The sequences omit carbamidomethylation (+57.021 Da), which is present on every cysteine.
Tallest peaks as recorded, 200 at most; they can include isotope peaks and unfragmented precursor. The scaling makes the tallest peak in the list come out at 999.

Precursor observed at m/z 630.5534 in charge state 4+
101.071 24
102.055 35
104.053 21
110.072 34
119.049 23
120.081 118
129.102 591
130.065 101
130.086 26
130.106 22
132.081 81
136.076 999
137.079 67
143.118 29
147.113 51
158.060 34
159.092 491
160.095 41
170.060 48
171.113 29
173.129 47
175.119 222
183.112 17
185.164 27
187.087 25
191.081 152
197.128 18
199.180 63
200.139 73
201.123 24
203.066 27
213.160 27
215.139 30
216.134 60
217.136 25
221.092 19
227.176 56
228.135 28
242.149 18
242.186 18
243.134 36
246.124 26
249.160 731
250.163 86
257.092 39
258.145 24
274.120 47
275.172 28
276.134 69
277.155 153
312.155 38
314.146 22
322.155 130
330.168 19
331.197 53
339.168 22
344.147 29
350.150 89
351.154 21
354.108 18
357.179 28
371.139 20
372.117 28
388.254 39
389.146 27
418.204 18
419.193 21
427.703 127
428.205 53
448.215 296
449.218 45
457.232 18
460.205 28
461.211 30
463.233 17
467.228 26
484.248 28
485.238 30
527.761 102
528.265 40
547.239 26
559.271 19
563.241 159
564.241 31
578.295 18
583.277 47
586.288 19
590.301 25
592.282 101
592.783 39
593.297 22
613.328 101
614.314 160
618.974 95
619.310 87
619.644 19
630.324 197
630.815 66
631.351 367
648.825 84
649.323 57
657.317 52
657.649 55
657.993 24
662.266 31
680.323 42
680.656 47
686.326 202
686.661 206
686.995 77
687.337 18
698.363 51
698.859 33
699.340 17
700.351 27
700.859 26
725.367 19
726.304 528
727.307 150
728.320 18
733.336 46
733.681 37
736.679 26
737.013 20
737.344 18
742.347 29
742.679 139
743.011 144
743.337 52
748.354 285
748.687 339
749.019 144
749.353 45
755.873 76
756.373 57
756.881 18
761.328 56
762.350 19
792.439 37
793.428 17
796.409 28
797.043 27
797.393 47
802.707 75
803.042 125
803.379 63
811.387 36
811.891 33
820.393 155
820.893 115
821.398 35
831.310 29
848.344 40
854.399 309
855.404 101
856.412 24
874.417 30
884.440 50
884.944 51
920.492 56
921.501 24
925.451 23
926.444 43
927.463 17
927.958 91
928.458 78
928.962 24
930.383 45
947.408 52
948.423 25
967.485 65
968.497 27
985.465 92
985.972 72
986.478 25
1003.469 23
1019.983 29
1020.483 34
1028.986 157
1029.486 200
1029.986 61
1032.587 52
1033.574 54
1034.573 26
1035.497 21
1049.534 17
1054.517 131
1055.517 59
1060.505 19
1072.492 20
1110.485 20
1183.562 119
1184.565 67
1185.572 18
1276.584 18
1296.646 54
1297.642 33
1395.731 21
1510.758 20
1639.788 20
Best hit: IYWSDSKEDVIESIKYDGTDR
Estimated confidence: very high
Other contenders: none found
Mods: none
Theoretical neutral mass: 2518.1864 Da
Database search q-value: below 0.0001
Source protein: Low-density lipoprotein receptor-related protein 2 (Lrp2, A2ARV4)
Residues: 4246-4266
Organism: Mus musculus
Peak identities: 102.055 = imm. E, 136.076 = imm. Y, 137.079 = imm. Y iso1, 159.092 = imm. W, 160.095 = imm. W iso1, 173.129 = int. SI-CO, 175.119 = y1, 183.112 = int. SI-H2O, 185.164 = int. VI-CO, 201.123 = int. SI, 203.066 = int. SD, 213.160 = int. VI, 215.139 = int. IE-CO, 216.134 = int. SK, 242.186 = int. IK, 243.134 = int. IE, 246.124 = int. WS-CO, 249.160 = a2, 250.163 = a2 iso1, 258.145 = int. KE, 274.120 = int. WS, 277.155 = b2, 312.155 = int. IES-H2O, 322.155 = int. YW-CO, 330.168 = int. IES, 344.147 = int. EDV, 350.150 = int. YW, 351.154 = int. YW iso1, 389.146 = int. WSD, 419.193 = y7-NH3++, 427.703 = y7++, 428.205 = y7++ iso1, 448.215 = y4, 449.218 = y4 iso1, 457.232 = int. EDVI, 460.205 = int. DSKE, 463.233 = b3, 484.248 = y8++, 527.761 = y9++, 528.265 = y9++ iso1, 563.241 = y5, 564.241 = y5 iso1, 583.277 = y10-H2O++, 592.282 = y10++, 592.783 = y10++ iso1, 618.974 = y16+++, 619.310 = y16+++ iso1, 619.644 = y16+++ iso2, 648.825 = y11++, 649.323 = y11++ iso1, 657.317 = y17+++, 657.649 = y17+++ iso1, 686.326 = y18+++, 686.661 = y18+++ iso1, 686.995 = y18+++ iso2, 698.363 = y12++, 698.859 = y12++ iso1, 726.304 = y6, 727.307 = y6 iso1, 748.354 = y19+++, 748.687 = y19+++ iso1, 749.019 = y19+++ iso2, 749.353 = y19+++ iso3, 755.873 = y13++, 756.373 = y13++ iso1, 756.881 = y13++ iso2, 802.707 = y20+++, 803.042 = y20+++ iso1, 803.379 = y20+++ iso2, 811.387 = y14-H2O++, 811.891 = y14-H2O++ iso1, 820.393 = y14++, 820.893 = y14++ iso1, 821.398 = y14++ iso2, 854.399 = y7, 855.404 = y7 iso1, 856.412 = y7 iso2, 884.440 = y15++, 884.944 = y15++ iso1, 927.958 = y16++, 928.458 = y16++ iso1, 928.962 = y16++ iso2, 967.485 = y8, 968.497 = y8 iso1, 985.465 = y17++, 985.972 = y17++ iso1, 986.478 = y17++ iso2, 1019.983 = y18-H2O++, 1020.483 = y18-H2O++ iso1, 1028.986 = y18++, 1029.486 = y18++ iso1, 1029.986 = y18++ iso2, 1054.517 = y9, 1055.517 = y9 iso1, 1183.562 = y10, 1184.565 = y10 iso1, 1185.572 = y10 iso2, 1296.646 = y11, 1297.642 = y11 iso1, 1639.788 = y14

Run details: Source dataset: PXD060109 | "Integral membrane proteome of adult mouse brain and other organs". The biological material was derived from Mus musculus. Enzymatic digestion was performed using trypsin.